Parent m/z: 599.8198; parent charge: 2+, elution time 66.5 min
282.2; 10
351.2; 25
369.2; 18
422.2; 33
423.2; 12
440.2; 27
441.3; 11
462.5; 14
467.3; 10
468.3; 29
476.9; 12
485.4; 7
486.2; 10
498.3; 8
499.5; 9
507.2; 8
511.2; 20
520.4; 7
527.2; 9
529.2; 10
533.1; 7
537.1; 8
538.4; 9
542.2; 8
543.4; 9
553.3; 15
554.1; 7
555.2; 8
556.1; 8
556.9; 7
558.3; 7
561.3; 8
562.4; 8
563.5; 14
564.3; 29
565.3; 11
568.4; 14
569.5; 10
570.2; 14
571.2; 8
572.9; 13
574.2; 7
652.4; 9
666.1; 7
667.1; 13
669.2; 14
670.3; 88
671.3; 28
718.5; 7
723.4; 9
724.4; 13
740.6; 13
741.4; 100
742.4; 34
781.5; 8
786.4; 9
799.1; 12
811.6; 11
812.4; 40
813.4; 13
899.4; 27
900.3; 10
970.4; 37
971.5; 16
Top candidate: EVASAASDGLLR[Label:13C(6)15N(4)]
Posterior probability: 99%
Molecular formula: C43[13C]6H85N11[15N]4O19
Calculated monoisotopic mass: 1197.6229 Da
Share of listed intensity explained: 50%
Fragment annotation:
282.2; 10 ?
351.2; 25 ?
369.2; 18 ?
422.2; 33 ?
423.2; 12 ?
440.2; 27 b5-H2O
441.3; 11 b5-H2O M+1
462.5; 14 ?
467.3; 10 ?
468.3; 29 y4
476.9; 12 ?
485.4; 7 ?
486.2; 10 ?
498.3; 8 ?
499.5; 9 ?
507.2; 8 ?
511.2; 20 b6-H2O
520.4; 7 ?
527.2; 9 ?
529.2; 10 b6
533.1; 7 ?
537.1; 8 ?
538.4; 9 ?
542.2; 8 ?
543.4; 9 ?
553.3; 15 ?
554.1; 7 ?
555.2; 8 ?
556.1; 8 ?
556.9; 7 ?
558.3; 7 ?
561.3; 8 ?
562.4; 8 ?
563.5; 14 ?
564.3; 29 ?
565.3; 11 ?
568.4; 14 ?
569.5; 10 ?
570.2; 14 ?
571.2; 8 ?
572.9; 13 ?
574.2; 7 ?
652.4; 9 y6-H2O
666.1; 7 ?
667.1; 13 ?
669.2; 14 ?
670.3; 88 y6
671.3; 28 y6 M+1
718.5; 7 ?
723.4; 9 y7-H2O
724.4; 13 y7-NH3
740.6; 13 ?
741.4; 100 y7
742.4; 34 y7 M+1
781.5; 8 ?
786.4; 9 ?
799.1; 12 ?
811.6; 11 ?
812.4; 40 y8
813.4; 13 y8 M+1
899.4; 27 y9
900.3; 10 y9 M+1
970.4; 37 y10
971.5; 16 y10 M+1

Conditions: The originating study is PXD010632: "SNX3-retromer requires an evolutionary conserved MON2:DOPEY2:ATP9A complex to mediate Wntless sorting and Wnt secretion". The sample was prepared from Homo sapiens. Experimental condition: strain: RPE-1; material: cell lysate; extract: GFP nanotrap immunoprecipitation; silac channels: GFP (light), GFP-SNX3 (medium), GFP-SNX12 (heavy). The proteins had been digested by trypsin. The mass spectrometer used was LTQ Orbitrap Velos, with CID as the fragmentation method. Low-resolution MS/MS; allow 0.5 m/z on fragment masses.